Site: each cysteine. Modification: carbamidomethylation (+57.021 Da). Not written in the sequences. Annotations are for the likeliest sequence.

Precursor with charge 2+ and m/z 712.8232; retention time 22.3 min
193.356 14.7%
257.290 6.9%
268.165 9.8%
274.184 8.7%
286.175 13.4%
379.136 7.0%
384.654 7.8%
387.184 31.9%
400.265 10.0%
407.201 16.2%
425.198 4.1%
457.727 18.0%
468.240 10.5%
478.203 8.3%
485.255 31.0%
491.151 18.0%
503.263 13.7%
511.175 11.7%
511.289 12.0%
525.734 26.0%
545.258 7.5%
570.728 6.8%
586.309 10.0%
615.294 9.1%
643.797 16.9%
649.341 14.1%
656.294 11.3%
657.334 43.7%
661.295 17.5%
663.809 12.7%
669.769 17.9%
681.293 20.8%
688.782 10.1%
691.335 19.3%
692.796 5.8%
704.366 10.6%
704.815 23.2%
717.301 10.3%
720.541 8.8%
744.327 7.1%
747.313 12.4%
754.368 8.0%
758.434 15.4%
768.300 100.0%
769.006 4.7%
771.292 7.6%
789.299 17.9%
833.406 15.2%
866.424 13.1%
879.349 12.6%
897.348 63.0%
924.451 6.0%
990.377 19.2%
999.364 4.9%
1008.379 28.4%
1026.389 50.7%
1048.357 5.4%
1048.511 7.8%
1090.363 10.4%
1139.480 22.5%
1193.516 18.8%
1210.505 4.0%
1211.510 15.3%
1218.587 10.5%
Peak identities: 768.30 [y6+], 384.65 [y6++], 897.35 [y7+], 1026.39 [y8+], 1139.48 [y9+], 1210.51 [y10+], 656.29 [y11++], 286.18 [b3+], 657.33 [b6+], 879.35 [y7-H2O+], 1008.38 [y8-H2O+], 1193.52 [y10-NH3+], 268.17 [b3-H2O+]
Candidates, best first:
- LTALEEAEYDDR | very strong, 99%
Elemental formula: C60H93N15O25
Calculated mass: 1423.6467 Da
Backbone bonds with an ion: 6 of 11
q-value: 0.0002
Protein match: Bromo domain-containing protein (PDIGIT_LOCUS9163, A0A9W4UKT6)
Position in protein: 886-897
Species: Periconia digitata
Measured neutral mass: 1423.632 Da
Order not fixed by the main ion series: A7-R12

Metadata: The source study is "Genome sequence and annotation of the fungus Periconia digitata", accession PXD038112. The origin of the sample is Periconia digitata. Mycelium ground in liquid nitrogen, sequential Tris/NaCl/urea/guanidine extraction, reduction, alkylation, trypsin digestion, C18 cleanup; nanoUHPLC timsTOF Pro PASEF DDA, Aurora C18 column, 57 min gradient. The digestion used trypsin. Instrument | timsTOF Pro.